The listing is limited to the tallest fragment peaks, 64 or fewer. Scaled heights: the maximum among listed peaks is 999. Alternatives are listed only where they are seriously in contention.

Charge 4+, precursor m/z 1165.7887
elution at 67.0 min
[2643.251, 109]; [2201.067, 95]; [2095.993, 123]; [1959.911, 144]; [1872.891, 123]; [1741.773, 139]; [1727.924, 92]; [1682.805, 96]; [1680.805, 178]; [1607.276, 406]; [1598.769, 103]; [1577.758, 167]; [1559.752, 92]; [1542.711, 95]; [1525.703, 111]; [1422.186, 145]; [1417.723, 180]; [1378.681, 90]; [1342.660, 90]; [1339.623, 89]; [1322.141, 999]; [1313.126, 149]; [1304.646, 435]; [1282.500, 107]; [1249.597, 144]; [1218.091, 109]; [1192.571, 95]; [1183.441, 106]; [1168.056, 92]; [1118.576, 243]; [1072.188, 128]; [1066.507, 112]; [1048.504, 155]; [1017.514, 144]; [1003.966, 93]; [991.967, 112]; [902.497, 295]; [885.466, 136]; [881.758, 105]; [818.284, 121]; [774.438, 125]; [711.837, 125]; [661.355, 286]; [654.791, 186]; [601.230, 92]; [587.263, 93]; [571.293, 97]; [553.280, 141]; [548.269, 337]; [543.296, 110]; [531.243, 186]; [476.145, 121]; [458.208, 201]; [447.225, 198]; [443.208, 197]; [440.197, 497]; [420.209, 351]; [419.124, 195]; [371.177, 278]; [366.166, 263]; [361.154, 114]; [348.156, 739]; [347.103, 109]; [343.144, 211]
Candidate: TYTVGC(+57.02)EEC(+57.02)TVFPC(+57.02)LSIPC(+57.02)K(+57.02)LQSGTHC(+57.02)LWTDQLLQGSEK - 70%
Neutral mass: 4659.126 Da
Peaks accounted for:
| m/z | ion |
|---|---|
| 343.144 | internal-C(+57.02)TV-H2O |
| 347.103 | internal-GC(+57.02)E |
| 348.156 | b3-H2O |
| 361.154 | internal-C(+57.02)TV |
| 366.166 | b3 |
| 371.177 | internal-PC(+57.02)L |
| 419.124 | internal-C(+57.02)EE |
| 420.209 | y4 |
| 443.208 | internal-PC(+57.02)K(+57.02) |
| 447.225 | b4-H2O |
| 458.208 | internal-PC(+57.02)LS |
| 476.145 | internal-GC(+57.02)EE |
| 531.243 | y5-NH3 |
| 548.269 | y5 |
| 571.293 | internal-PC(+57.02)LSI |
| 661.355 | y6 |
| 774.438 | y7 |
| 881.758 | y22^3+ |
| 885.466 | y8-NH3 |
| 902.497 | y8 |
| 1017.514 | y9 |
| 1118.576 | y10 |
| 1183.441 | b10-H2O |
| 1282.500 | b11-H2O |
| 1304.646 | y11 |
| 1313.126 | y22-H2O^2+ |
| 1322.141 | y22^2+ |
| 1378.681 | y23^2+ |
| 1417.723 | y12 |
| 1422.186 | y24^2+ |
| 1559.752 | y13-H2O |
| 1577.758 | y13 |
| 1598.769 | y27-NH3^2+ |
| 1607.276 | y27^2+ |
| 1680.805 | y28^2+ |
| 1872.891 | y16 |
| 1959.911 | y17 |
| 2201.067 | y19 |
| 2643.251 | y22 |

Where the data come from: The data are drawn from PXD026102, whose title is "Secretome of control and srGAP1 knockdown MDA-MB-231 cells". The material is from Homo sapiens. Sample details: strain: MDA-MB-231; material: conditioned medium (secretome); health: breast cancer; time: 48 h conditioning. The protease used was trypsin. The measurements were made on Q Exactive HF.